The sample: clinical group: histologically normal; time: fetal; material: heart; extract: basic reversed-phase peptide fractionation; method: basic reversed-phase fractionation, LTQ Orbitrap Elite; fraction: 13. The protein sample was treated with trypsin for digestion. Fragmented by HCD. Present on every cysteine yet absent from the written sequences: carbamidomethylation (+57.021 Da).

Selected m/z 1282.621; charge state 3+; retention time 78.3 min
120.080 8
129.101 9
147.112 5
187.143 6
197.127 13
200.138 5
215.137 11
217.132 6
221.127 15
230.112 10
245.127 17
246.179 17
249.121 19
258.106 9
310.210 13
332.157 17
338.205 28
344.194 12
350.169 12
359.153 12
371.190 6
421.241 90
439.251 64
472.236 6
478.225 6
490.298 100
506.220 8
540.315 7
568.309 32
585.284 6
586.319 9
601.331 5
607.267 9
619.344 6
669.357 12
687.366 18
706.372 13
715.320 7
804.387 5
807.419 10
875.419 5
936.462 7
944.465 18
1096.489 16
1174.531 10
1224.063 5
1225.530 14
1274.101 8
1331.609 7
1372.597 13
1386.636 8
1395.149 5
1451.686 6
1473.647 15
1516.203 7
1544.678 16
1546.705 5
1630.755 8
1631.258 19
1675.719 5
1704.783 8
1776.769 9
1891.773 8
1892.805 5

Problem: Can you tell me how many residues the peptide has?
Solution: It has 33 residues.

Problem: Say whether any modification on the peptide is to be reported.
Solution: Yes. Modification list: cyclisation to pyroglutamate on the N-terminus.

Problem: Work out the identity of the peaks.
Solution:
mz,ion
147.112,y(1)
246.179,y(2)
197.127,y(3)^2
490.298,y(4)
619.344,y(5)
706.372,y(6)
807.419,y(7)
936.462,y(8)
1096.489,y(9)
1225.530,y(10)
1372.597,y(11)
1473.647,y(12)
1544.678,y(13)
1675.719,y(14)
1776.769,y(15)
1174.531,y(20)^2
1224.063,y(21)^2
1395.149,y(24)^2
1451.686,y(25)^2
1516.203,y(26)^2
1630.755,y(28)^2
338.205,b(3)
439.251,b(4)
586.319,b(5)
687.366,b(6)
944.465,b(8)
129.101,y(1)-18
601.331,y(5)-18
1386.636,y(24)-17^2
421.241,b(4)-18
568.309,b(5)-18
669.357,b(6)-18
310.210,a(3)
187.143,IT-28 internal
200.138,AK internal
215.137,IT internal
217.132,PF-28 internal
221.127,TF-28 internal
230.112,TQ internal
245.127,PF internal
249.121,TF internal
258.106,QE internal
332.157,TFT-18 internal
344.194,PFV internal
350.169,TFT internal
359.153,TQE internal
371.190,QEL internal
472.236,TQEL internal
478.225,TFTQ internal
506.220,FTQE internal
120.080,immonium F
1631.258,y(28)^2 iso1

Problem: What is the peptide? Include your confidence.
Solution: [-17.0265]-QLITFTQELQDVVAKEKDTMATFECETSEPFVK, probability 0.99